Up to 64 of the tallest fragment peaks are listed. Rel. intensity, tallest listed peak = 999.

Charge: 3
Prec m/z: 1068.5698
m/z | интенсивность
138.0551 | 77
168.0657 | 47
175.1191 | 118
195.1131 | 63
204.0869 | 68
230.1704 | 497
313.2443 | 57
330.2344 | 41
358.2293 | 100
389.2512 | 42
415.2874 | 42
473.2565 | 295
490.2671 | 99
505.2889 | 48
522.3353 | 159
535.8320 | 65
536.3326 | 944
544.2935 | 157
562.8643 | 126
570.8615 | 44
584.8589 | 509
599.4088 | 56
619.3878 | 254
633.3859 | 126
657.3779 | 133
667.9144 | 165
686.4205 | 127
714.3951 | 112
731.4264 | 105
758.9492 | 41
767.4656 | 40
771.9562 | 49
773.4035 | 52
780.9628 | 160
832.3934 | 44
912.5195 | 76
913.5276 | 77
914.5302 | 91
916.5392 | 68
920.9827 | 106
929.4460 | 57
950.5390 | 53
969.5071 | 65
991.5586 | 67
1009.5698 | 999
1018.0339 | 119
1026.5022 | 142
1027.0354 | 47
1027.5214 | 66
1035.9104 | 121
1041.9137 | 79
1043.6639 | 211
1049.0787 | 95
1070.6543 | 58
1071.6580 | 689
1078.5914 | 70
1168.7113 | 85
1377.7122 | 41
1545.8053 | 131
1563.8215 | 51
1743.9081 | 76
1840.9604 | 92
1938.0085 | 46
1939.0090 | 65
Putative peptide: (tmt)-QDAIGK(tmt)PPPPTPAGNQS(ph)PPETPVLTR
Conf.: almost certain
Modified residues: a TMT 6/10/11-plex tag on the N-terminus, a TMT 6/10/11-plex tag on K6 and phosphorylation on S17
Formula: C133[13C]8H230N35[15N]2O45P
Bond coverage: 15 of 25
Species: Rattus norvegicus
Order taken from the database: P9-T11, P12-N15, Q16-S17, P19-E20, T21-V23, L24-T25
Marked peaks: 175.12: y1 | 389.25: y3 | 686.42: y6 | 912.52: y8 | 1009.57: y9 | 505.29: y9(2+) | 358.23: b1 | 473.26: b2 | 544.29: b3 | 657.38: b4 | 714.40: b5 | 1071.66: b6 | 536.33: b6(2+) | 1168.71: b7 | 584.86: b7(2+) | 633.39: b8(2+) | 780.96: b11(2+) | 950.54: b15(2+) | 991.56: y9-H2O | 1078.59: y10-H3PO4 | 1377.71: y13-H3PO4 | 1545.81: y15-H3PO4 | 773.40: y15-H3PO4(2+) | 1743.91: y17-H3PO4 | 1840.96: y18-H3PO4 | 920.98: y18-H3PO4(2+) | 1938.01: y19-H3PO4 | 969.51: y19-H3PO4(2+) | 1018.03: y20-H3PO4(2+) | 771.96: b11-H2O(2+) | 1049.08: b17-H3PO4(2+) | 330.23: a1 | 1043.66: a6 | 1035.91: precursor-H3PO4(3+) | 195.11: int PP | 415.29: int GK(tmt) | 490.27: int PPPPT | 599.41: int AIGK(tmt) | 230.17: intact tag | 913.53: y8 M+1 | 1939.01: y19-H3PO4 M+1

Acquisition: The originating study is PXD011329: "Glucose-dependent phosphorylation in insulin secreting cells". The material is from Rattus norvegicus. Conditions of this sample: strain: INS-1E; material: cell lysate; medium: Krebs-Ringer bicarbonate HEPES buffer; extract: TiO2 phosphopeptide-enriched; multiplexed conditions: high glucose 16.7 mM and low glucose 2.5 mM at 5, 30 and 60 min. Cleavage enzyme: trypsin. The data come from LTQ Orbitrap Elite.